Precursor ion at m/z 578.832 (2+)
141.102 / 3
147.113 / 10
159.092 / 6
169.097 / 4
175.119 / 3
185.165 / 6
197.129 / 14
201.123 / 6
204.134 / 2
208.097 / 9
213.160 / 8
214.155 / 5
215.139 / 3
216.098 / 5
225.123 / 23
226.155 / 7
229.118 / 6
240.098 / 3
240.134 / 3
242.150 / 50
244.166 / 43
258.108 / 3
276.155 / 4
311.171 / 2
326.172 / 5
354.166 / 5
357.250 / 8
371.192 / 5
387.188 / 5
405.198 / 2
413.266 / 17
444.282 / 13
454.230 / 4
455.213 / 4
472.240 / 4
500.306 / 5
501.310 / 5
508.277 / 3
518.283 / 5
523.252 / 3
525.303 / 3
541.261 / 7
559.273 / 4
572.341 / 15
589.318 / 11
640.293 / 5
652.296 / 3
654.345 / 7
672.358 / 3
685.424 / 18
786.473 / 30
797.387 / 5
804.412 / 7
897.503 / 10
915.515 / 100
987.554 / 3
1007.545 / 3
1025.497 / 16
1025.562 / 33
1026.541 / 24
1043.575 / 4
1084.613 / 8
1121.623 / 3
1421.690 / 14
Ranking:
  LQETLQSLPK | 99%
Calculated mass: 1155.6499 Da; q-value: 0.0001; Protein's organism: Mus musculus; Observed mass: 1155.649 Da
Identified fragments:
141.102 / 3 = n/a
147.113 / 10 = y1
159.092 / 6 = n/a
169.097 / 4 = n/a
175.119 / 3 = n/a
185.165 / 6 = n/a
197.129 / 14 = internal-TL-H2O
201.123 / 6 = internal-SL
204.134 / 2 = n/a
208.097 / 9 = n/a
213.160 / 8 = n/a
214.155 / 5 = a2
215.139 / 3 = internal-TL
216.098 / 5 = internal-QS
225.123 / 23 = b2-NH3
226.155 / 7 = y2-H2O
229.118 / 6 = n/a
240.098 / 3 = internal-QE-H2O
240.134 / 3 = n/a
242.150 / 50 = b2
244.166 / 43 = y2
258.108 / 3 = internal-QE
276.155 / 4 = n/a
311.171 / 2 = n/a
326.172 / 5 = n/a
354.166 / 5 = b3-NH3
357.250 / 8 = y3
371.192 / 5 = b3
387.188 / 5 = n/a
405.198 / 2 = n/a
413.266 / 17 = n/a
444.282 / 13 = y4
454.230 / 4 = b4-H2O
455.213 / 4 = b4-NH3
472.240 / 4 = b4
500.306 / 5 = n/a
501.310 / 5 = n/a
508.277 / 3 = n/a
518.283 / 5 = n/a
523.252 / 3 = n/a
525.303 / 3 = n/a
541.261 / 7 = n/a
559.273 / 4 = n/a
572.341 / 15 = y5
589.318 / 11 = n/a
640.293 / 5 = n/a
652.296 / 3 = n/a
654.345 / 7 = n/a
672.358 / 3 = n/a
685.424 / 18 = y6
786.473 / 30 = y7
797.387 / 5 = n/a
804.412 / 7 = n/a
897.503 / 10 = y8-H2O
915.515 / 100 = y8
987.554 / 3 = n/a
1007.545 / 3 = n/a
1025.497 / 16 = n/a
1025.562 / 33 = y9-H2O
1026.541 / 24 = y9-NH3
1043.575 / 4 = y9
1084.613 / 8 = n/a
1121.623 / 3 = n/a
1421.690 / 14 = n/a

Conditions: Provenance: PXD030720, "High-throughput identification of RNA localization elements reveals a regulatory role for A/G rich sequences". Species of origin: Mus musculus. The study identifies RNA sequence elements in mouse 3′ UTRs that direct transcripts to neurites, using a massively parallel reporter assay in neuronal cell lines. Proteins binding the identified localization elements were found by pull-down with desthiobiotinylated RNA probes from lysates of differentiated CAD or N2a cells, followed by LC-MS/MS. Recorded for this sample: material: RNA pull-down eluate from differentiated neuronal cell lysate; extract: desthiobiotinylated RNA affinity purification. Digestion enzyme: trypsin. The measurements were made on Q Exactive HF. Peaks come from MaxQuant's processed lists, in which most multiply charged fragments are given as 1+.